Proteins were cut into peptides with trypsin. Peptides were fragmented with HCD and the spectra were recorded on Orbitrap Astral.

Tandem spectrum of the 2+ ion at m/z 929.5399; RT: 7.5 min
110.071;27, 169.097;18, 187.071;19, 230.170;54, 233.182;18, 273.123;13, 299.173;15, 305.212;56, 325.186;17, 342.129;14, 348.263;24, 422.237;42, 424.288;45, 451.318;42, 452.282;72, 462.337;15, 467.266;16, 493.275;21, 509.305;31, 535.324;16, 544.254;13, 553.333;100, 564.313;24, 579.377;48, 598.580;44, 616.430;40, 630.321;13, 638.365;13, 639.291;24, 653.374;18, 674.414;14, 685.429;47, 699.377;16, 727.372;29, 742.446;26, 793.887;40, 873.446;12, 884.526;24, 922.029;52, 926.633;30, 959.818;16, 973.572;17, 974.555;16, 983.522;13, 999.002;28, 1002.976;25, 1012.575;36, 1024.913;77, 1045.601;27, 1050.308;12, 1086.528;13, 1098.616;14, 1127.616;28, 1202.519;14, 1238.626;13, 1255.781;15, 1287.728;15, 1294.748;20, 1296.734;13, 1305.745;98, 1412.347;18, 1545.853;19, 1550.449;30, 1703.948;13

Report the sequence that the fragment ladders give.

In neutral form, the 2+ precursor at m/z 929.5399 has a mass of 1857.065 Da.

Here is the y series, read from the C-terminus and starting from water plus a proton (19.018):
y1 451.318: +432.300 = K(+304.21)
y2 579.377: +128.059 = Q
y3 742.446: +163.069 = Y
y5 884.526: +142.080 = a mass that would fit A + A
y6 1012.575: +128.049 = Q
y ion 1305.745: +293.170 = a gap that could be H + R
From the final y ion to the full peptide (MH+): 552.33 = a gap that could be F + T, after taking off the terminal +304.21

b series, N-terminal residue first, counted from a proton (1.007):
b1 452.282: +451.275 = F with the terminal +304.21
b2 553.333: +101.051 = T
b ion 974.555: +421.222 = an unread stretch
b ion 1045.601: +71.046 = A

Given the precursor mass, the b ion at 1045.601 and the y ion at 742.446 break bonds that are 71.03 apart: A

What the steps support is (+304.21)-FT<gap 293.170>QAAYQK(+304.21); they leave the rest open.

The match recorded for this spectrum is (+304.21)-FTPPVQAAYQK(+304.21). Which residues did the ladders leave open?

Gap 293.170 -> PPV (293.174)
Total: 1857.065 Da calculated, 1857.065 Da from the precursor.

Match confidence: 99%
Ions assigned: [(305.212, "whole tag"), (325.186, "internal PVQ"), (422.237, "internal PPVQ"), (424.288, "a1"), (451.318, "y1"), (452.282, "b1"), (493.275, "internal PPVQA"), (535.324, "b2-H2O"), (553.333, "b2"), (564.313, "internal PPVQAA"), (579.377, "y2"), (630.321, "internal PVQAAY"), (653.374, "y9++"), (742.446, "y3"), (884.526, "y5"), (974.555, "b6"), (1012.575, "y6"), (1045.601, "b7"), (1098.616, "b8-H2O"), (1305.745, "y9")]